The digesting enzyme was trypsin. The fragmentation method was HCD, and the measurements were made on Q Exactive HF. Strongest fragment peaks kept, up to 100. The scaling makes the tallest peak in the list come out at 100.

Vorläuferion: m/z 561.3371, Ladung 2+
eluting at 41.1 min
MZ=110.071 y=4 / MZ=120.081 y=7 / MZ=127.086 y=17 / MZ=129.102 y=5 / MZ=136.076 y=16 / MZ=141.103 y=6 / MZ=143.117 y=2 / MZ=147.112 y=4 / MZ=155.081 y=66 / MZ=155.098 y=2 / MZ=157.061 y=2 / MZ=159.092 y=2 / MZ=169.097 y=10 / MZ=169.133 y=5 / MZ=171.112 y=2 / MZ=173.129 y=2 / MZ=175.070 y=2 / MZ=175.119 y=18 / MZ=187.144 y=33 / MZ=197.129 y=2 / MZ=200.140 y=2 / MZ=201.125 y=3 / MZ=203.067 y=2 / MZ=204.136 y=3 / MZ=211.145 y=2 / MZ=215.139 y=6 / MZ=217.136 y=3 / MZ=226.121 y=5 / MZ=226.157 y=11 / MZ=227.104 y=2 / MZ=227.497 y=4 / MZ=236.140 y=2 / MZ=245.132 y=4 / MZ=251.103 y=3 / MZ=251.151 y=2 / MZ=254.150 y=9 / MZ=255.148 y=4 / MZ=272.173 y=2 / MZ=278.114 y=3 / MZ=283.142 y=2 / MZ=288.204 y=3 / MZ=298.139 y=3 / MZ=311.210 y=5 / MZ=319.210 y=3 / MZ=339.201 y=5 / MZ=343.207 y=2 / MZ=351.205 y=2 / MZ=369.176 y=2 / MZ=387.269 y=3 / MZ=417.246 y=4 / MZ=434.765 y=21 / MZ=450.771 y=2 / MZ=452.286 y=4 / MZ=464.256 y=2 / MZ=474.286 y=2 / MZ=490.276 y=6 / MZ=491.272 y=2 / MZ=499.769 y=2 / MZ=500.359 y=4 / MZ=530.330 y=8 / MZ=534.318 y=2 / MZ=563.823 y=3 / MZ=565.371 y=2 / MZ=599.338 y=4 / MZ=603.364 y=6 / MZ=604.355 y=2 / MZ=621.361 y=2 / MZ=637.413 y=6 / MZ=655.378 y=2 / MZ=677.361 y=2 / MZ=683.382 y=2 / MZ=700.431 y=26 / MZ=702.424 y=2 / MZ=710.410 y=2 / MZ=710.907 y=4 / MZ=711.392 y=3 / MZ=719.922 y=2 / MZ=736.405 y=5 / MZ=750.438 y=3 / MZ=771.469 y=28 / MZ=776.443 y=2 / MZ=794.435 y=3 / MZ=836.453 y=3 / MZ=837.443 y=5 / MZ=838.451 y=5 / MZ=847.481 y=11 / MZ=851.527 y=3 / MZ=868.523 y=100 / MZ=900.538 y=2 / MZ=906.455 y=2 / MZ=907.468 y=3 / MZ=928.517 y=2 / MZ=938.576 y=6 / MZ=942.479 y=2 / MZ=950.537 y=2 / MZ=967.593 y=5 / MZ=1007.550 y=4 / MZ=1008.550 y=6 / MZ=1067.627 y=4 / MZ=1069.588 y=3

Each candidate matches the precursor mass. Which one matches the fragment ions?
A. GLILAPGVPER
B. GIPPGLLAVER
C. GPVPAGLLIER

C (GPVPAGLLIER). Matched b and y fragment ions: 3 for A, 3 for B and 11 for C.

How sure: 0.99
Peak identities:
y(1) 175.119
y(3) 417.246
y(4) 530.330
y(6) 700.431
y(7) 771.469
y(8) 868.523
y(8)²⁺ 434.765
y(9) 967.593
b(2) 155.081
b(3) 254.150
b(4) 351.205
b(3)-H2O 236.140
a(2) 127.086
a(3) 226.157
int. PA-CO 141.103
int. GL-CO 143.117
int. PA 169.097
int. PV-CO 169.133
int. GL 171.112
int. PV 197.129
int. PAG 226.121
int. PAGL 339.201
int. PAGLL 452.286
int. PAGLLI 565.371